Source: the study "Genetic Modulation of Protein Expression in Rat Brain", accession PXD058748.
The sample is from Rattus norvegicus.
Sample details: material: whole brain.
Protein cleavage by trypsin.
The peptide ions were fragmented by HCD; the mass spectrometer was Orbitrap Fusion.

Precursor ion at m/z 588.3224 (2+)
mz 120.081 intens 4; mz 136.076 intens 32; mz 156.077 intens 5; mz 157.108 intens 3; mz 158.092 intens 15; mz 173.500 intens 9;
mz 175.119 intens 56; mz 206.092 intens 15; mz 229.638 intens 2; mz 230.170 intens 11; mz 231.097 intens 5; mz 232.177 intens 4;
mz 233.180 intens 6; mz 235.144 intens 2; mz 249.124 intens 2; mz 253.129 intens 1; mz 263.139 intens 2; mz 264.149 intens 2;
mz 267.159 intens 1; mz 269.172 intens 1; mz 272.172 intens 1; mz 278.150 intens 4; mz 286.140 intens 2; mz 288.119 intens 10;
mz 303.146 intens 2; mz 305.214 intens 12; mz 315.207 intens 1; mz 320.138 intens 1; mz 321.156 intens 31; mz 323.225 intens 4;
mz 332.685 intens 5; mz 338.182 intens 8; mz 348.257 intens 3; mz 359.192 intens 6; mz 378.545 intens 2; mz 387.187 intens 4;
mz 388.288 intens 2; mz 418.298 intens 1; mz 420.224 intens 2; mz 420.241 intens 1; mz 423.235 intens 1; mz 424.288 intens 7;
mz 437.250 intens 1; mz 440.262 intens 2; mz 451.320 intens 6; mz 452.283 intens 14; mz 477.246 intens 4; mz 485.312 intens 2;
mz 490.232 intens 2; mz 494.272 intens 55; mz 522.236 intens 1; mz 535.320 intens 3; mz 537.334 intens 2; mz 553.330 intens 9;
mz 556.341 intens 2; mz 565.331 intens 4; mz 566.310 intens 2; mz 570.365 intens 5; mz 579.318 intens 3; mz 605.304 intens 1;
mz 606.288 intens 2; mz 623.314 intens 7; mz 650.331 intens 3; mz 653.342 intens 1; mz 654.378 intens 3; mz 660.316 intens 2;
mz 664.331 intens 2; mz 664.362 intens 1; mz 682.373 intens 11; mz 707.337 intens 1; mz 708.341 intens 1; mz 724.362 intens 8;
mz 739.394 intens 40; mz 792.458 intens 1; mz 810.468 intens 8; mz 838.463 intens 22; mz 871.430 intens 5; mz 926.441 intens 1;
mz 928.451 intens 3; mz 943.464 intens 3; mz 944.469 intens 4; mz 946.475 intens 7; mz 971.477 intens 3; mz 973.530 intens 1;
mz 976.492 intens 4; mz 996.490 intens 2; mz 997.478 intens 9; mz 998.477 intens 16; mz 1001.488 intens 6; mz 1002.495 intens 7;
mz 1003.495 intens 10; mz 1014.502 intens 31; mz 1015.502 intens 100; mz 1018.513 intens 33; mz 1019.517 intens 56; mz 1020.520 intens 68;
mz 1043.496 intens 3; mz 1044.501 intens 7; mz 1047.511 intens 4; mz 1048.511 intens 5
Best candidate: (tmtpro)-FTEGVYR
Match probability: 99%
Not ruled out: none
Molecular formula: C48[13C]7H83N11[15N]2O15
Monoisotopic mass: 1174.6307 Da
Protein: Transthyretin (Ttr, P02767)
Species: Rattus norvegicus
Assigned peaks:
F immonium: 120.081
Y immonium: 136.076
y1-H2O: 157.108
y1-NH3: 158.092
y1: 175.119
internal EGV: 286.140
internal TEG: 288.119
whole tag: 305.214
y2-NH3: 321.156
y2: 338.182
internal TEGV: 387.187
y3-NH3: 420.224
a1: 424.288
y3: 437.250
b1: 452.283
y4-NH3: 477.246
y4: 494.272
b2-H2O: 535.320
b2: 553.330
precursor-H2O 2+: 579.318
y5-H2O: 605.304
y5-NH3: 606.288
y5: 623.314
a3: 654.378
b3-H2O: 664.362
b3: 682.373
y6-NH3: 707.337
y6: 724.362
b4: 739.394
a5: 810.468
b5: 838.463